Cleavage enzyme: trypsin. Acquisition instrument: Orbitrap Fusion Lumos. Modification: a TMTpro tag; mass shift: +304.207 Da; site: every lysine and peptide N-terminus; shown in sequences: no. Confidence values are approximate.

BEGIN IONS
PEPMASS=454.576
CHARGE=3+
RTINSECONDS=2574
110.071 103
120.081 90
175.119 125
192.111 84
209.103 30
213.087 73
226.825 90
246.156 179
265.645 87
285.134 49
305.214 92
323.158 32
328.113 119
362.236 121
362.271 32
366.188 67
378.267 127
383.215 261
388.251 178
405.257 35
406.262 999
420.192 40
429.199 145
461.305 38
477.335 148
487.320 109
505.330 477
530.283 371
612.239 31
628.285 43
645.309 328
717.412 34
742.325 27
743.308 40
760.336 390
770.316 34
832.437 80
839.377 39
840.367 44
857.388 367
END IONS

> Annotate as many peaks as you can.
y1 +R = 175.119, y2 +A = 246.156, y3 +H = 383.215, y3++ = 192.111, y4 +F = 530.283, y4++ = 265.645, y5 +D = 645.309, y5++ = 323.158, y6 +D = 760.336, y7 +P = 857.388, y7++ = 429.199, b1 +T = 406.262, b2 +V = 505.330, b4 +PD = 717.412, b5 +D = 832.437, y3-NH3 = 366.188, y5-NH3 = 628.285, y6-H2O = 742.325, y6-NH3 = 743.308, y7-H2O = 839.377, y7-NH3 = 840.367, y7-H2O++ = 420.192, b2-H2O = 487.320, a1 = 378.267, a2 = 477.335, int HA = 209.103, int PD = 213.087, int FH = 285.134, int PDD = 328.113, int PDDFH = 612.239, imm(H) = 110.071, imm(F) = 120.081, cleaved tag = 305.214

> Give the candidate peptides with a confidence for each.
TVPDDFHAR - 99%